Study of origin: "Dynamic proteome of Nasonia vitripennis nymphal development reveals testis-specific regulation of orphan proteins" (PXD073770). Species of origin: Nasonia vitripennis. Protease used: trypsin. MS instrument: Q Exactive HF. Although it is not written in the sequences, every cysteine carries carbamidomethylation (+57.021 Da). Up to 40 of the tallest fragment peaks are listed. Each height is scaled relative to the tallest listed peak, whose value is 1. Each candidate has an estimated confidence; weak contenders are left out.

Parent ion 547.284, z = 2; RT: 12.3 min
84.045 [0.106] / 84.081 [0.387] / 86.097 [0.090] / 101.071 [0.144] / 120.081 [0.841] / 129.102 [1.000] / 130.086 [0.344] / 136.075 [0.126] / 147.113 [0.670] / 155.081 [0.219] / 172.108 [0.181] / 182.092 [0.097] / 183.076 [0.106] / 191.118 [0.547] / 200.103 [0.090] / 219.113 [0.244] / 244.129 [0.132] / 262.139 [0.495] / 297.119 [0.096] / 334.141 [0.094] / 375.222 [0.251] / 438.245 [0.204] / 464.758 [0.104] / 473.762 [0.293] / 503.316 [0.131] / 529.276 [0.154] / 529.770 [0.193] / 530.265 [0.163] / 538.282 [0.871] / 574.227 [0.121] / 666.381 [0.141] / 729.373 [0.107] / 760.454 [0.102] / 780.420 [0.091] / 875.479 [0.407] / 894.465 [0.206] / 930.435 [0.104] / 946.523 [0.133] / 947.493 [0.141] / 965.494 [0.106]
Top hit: QANNYKIDK, probability 0.99
Modified residues: none
Elemental formula: C47H76N14O16
Theoretical neutral mass: 1092.5564 Da
Backbone bonds with an ion: 8 of 8
Peak annotations: [(129.10, "y1-H2O"), (538.28, "precursor-H2O^2"), (147.11, "y1"), (262.14, "y2"), (84.08, "imm K-NH3"), (130.09, "y1-NH3"), (375.22, "y3"), (894.47, "y7"), (172.11, "a2"), (101.07, "a1"), (666.38, "y5"), (947.49, "y8-H2O"), (244.13, "y2-H2O"), (503.32, "y4"), (136.08, "imm Y"), (574.23, "b5-NH3"), (965.49, "y8"), (183.08, "b2-NH3"), (84.05, "imm Q-NH3"), (930.44, "b8-NH3"), (182.09, "b2-H2O"), (297.12, "b3-NH3"), (780.42, "y6"), (200.10, "b2"), (86.10, "imm L/I")]
Apparently also in the isolation window: FADEDKKLK [z=2] - b2 219.11, b3 334.14, y6 760.45, y7 875.48, y8 946.52